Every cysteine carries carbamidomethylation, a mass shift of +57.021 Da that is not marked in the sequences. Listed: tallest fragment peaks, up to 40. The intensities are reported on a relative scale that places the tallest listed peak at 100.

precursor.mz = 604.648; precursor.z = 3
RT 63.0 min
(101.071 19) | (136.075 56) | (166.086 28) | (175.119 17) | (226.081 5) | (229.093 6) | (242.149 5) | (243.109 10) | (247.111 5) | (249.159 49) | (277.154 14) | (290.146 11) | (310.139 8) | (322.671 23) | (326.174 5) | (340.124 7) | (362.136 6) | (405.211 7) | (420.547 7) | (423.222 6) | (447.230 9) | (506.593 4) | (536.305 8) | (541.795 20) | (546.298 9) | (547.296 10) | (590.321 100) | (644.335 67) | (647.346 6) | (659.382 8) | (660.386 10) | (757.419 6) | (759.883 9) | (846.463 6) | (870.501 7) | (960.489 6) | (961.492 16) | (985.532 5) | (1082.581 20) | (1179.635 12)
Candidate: YLQNNPPDLIPKEDR
Conf.: near certain, 99%
Competing matches: none close
Formula: C80H126N22O26
Monoisotopic mass: 1810.9214 Da
Intensity explained: 78%
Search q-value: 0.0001
Species: Marchantia polymorpha
Order not shown by the fragments: Y1-L2, P11-E13
Explained peaks:
* 590.321 = y10 2+
* 644.335 = y5
* 136.075 = imm Y
* 249.159 = a2
* 322.671 = y5 2+
* 541.795 = y9 2+
* 1082.581 = y9
* 101.071 = imm Q
* 175.119 = y1
* 277.154 = b2
* 1179.635 = y10
* 290.146 = y2
* 243.109 = internal QN
* 759.883 = y13-NH3 2+
* 310.139 = internal PPD
* 536.305 = internal PPDLI
* 870.501 = y7
* 405.211 = b3
* 757.419 = y6
* 229.093 = internal NN
* 423.222 = internal PPDL
* 647.346 = y11 2+
* 985.532 = y8
* 242.149 = internal LQ
Probably co-isolated: VM[Oxidation]DWLVANSR (2+, m/z 603.80): b2 247.111, b3 362.136, y4 447.230, y5 546.298, y6 659.382, y8 960.489

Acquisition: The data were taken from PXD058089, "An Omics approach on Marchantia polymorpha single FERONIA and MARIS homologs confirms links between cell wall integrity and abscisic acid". The sample under study is from Marchantia polymorpha. Digestion of the proteins employed trypsin. Tandem mass spectra were obtained on Q Exactive Plus by means of HCD fragmentation.